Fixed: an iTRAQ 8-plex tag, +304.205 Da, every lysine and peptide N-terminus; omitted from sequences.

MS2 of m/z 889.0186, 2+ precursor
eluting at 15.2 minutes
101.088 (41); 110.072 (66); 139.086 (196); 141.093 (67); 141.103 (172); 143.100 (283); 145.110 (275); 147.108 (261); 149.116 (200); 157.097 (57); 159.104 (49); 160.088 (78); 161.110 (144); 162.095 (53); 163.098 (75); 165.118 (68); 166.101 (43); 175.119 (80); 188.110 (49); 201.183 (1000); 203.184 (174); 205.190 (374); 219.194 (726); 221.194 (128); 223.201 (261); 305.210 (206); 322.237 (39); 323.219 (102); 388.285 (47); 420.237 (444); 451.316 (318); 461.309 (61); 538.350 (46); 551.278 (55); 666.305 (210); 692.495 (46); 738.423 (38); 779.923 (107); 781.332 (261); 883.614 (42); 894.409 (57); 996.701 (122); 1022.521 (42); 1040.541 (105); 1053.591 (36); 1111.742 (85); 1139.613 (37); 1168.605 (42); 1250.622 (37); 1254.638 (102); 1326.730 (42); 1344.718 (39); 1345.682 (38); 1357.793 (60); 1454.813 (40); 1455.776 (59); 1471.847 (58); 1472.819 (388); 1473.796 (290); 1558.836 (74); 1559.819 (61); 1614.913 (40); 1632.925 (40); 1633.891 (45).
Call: DMDDLKK
How sure: confident
Next best: none close
Formula: C56[13C]21H133N18[15N]3O23S | Precursor mass error: +0.4 ppm | Source protein: Sodium/potassium-transporting ATPase subunit alpha (A0A3Q1G984) | Protein's organism: Acanthochromis polyacanthus | Residues the ladder does not order: none
Assigned peaks: whole tag = 305.210, b1 = 420.237, y1 = 451.316, b2 = 551.278, b3 = 666.305, b4 = 781.332, y2 = 883.614, b5 = 894.409, y3 = 996.701, y6 = 1357.793

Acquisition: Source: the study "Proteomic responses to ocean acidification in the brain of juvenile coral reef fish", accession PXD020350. Species: Acanthochromis polyacanthus. Conditions of this sample: material: whole brain; time: juvenile, 5 weeks old; extract: protein, tryptic peptides, SCX fractionated; mixed channels: control and elevated CO2 (short-term, long-term, inter-generational) for sensitive and tolerant parental phenotypes. Protease: trypsin. Measurements were performed with Q Exactive HF as the instrument.